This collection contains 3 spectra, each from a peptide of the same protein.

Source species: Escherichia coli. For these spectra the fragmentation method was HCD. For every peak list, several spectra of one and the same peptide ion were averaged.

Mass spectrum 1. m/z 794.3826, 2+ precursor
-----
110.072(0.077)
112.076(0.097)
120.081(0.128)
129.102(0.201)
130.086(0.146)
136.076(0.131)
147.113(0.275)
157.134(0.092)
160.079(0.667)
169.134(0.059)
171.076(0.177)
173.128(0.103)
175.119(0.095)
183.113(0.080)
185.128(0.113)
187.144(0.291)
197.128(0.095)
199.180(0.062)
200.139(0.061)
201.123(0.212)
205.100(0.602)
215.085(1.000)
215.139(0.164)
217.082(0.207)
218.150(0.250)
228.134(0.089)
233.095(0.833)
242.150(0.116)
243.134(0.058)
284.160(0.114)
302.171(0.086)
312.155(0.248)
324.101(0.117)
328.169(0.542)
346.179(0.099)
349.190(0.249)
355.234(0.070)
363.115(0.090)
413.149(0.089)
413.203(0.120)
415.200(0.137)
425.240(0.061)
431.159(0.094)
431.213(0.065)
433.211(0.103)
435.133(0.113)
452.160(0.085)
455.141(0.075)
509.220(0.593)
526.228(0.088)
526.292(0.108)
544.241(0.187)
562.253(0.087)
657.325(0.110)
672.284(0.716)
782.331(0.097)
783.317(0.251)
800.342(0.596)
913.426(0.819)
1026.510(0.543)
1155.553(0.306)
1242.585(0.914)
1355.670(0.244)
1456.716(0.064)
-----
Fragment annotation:
ion	m/z
y1 +K	147.113
y2 +A	218.150
y3 +M	349.190
y4 +C(+57.02)	509.220
y5 +Y	672.284
y6 +Q	800.342
y7 +L	913.426
y8 +L	1026.510
y9 +E	1155.553
y10 +S	1242.585
y11 +I	1355.670
y12 +T	1456.716
b2 +MT	233.095
b3 +I	346.179
b4 +S	433.211
b5 +E	562.253
y1-H2O	129.102
y1-NH3	130.086
y2-H2O	200.139
y2-NH3	201.123
y6-NH3	783.317
b2-H2O	215.085
b3-H2O	328.169
b4-H2O	415.200
b5-H2O	544.241
b6-H2O	657.325
a2	205.100
int TI-CO	187.144
int TI-H2O	197.128
int TI	215.139
int SE	217.082
int LQ	242.150
int EL	243.134
int TIS-H2O	284.160
int TIS	302.171
int YC(+57.02)	324.101
int LLQ	355.234
int C(+57.02)MA	363.115
int TISE	431.213
int QYC(+57.02)	452.160
int YC(+57.02)M	455.141
immonium Y	136.076
Candidates:
* MTISELLQYC(+57.02)MAK, probability 99%

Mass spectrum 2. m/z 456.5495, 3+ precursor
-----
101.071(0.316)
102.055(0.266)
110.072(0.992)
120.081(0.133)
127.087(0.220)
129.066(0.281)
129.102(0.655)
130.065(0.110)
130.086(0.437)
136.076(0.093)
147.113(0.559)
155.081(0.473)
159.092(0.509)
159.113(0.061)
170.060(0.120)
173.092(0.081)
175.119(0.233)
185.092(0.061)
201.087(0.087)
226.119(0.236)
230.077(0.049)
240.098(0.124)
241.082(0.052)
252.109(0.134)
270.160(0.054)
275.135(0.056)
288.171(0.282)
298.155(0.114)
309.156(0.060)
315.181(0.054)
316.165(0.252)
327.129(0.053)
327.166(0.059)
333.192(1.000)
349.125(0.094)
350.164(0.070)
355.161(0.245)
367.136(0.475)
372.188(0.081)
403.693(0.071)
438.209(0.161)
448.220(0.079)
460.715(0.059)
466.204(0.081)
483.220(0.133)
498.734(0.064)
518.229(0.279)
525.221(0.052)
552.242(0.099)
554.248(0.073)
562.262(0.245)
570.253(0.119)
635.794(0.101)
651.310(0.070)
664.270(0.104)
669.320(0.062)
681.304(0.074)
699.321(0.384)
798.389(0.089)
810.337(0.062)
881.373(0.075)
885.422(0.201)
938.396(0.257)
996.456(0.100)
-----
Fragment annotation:
ion	m/z
y1 +K	147.113
y2 +W	333.192
y3 +D	448.220
y4 +N	562.262
y5 +H	699.321
y5^2	350.164
y6 +V	798.389
y7 +S	885.422
y11^2	635.794
b2 +PG	155.081
b3 +A	226.119
b4 +E	355.161
b5 +Q	483.220
b6 +S	570.253
b7 +V	669.320
b8^2 +H	403.693
b9^2 +N	460.715
b10^2 +D	518.229
y1-H2O	129.102
y1-NH3	130.086
y2-H2O	315.181
y2-NH3	316.165
y5-H2O	681.304
y8-NH3	996.456
y8-NH3^2	498.734
b6-H2O	552.242
b7-H2O	651.310
a2	127.087
a4	327.166
int GA	129.066
int AE-CO	173.092
int AE	201.087
int ND	230.077
int HN	252.109
int HND	367.136
int SVHN	438.209
int VHND	466.204
immonium Q	101.071
immonium E	102.055
immonium H	110.072
immonium W	159.092
Candidates:
* PGAEQSVHNDWK, probability 99%

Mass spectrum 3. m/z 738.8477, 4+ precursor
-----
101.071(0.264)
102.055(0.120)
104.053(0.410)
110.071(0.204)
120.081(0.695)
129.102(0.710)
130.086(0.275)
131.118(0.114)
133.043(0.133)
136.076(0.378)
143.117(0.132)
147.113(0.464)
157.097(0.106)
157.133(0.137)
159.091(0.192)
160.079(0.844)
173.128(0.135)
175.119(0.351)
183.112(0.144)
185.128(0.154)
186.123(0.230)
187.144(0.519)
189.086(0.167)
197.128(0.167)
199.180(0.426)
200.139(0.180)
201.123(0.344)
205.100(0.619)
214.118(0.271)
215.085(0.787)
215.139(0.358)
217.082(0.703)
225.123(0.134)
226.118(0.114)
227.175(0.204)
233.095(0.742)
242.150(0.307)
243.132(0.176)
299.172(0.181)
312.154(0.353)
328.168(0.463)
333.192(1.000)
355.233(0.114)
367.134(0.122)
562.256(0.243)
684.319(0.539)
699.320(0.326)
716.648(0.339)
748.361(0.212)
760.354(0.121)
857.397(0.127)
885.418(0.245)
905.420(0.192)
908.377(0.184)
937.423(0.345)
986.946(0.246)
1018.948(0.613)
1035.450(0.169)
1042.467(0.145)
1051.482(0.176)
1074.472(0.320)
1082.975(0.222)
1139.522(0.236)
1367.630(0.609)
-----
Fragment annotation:
ion	m/z
y1 +K	147.113
y2 +W	333.192
y5 +HND	699.320
y7 +SV	885.418
y12	1367.630
y12^2	684.319
y13^2 +K	748.361
y15^2 +M(+15.99)A	857.397
y16^2 +C(+57.02)	937.423
y17^2 +Y	1018.948
y18^2 +Q	1082.975
y19^2 +L	1139.522
b2 +MT	233.095
b5 +ISE	562.256
y1-H2O	129.102
y1-NH3	130.086
y16-CH4SO^2	905.420
y17-CH4SO^2	986.946
y18-NH3^2	1074.472
b2-H2O	215.085
b3-H2O	328.168
a2	205.100
int IS-CO	173.128
int IS-H2O	183.112
int TI-CO	187.144
int SE-CO	189.086
int TI-H2O	197.128
int LL-CO	199.180
int AK	200.139
int IS	201.123
int TI	215.139
int SE	217.082
int EL-H2O	225.123
int PGA	226.118
int LL	227.175
int LQ	242.150
int EL	243.132
int LLQ	355.233
int HND	367.134
immonium Q	101.071
immonium E	102.055
immonium M	104.053
immonium H	110.071
immonium C(cam)	133.043
immonium Y	136.076
immonium W	159.091
Candidates:
* MTISELLQYC(+57.02)M(+15.99)AKPGAEQSVHNDWK, probability 99%

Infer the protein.
Uncharacterized protein YjbR (yjbR, P0AF50).

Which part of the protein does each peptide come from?
MTISELLQYCMAK (1-13), MTISELLQYCMAKPGAEQSVHNDWK (1-25), PGAEQSVHNDWK (14-25).

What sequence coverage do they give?
Sequence coverage is 21% (25 of 118 residues).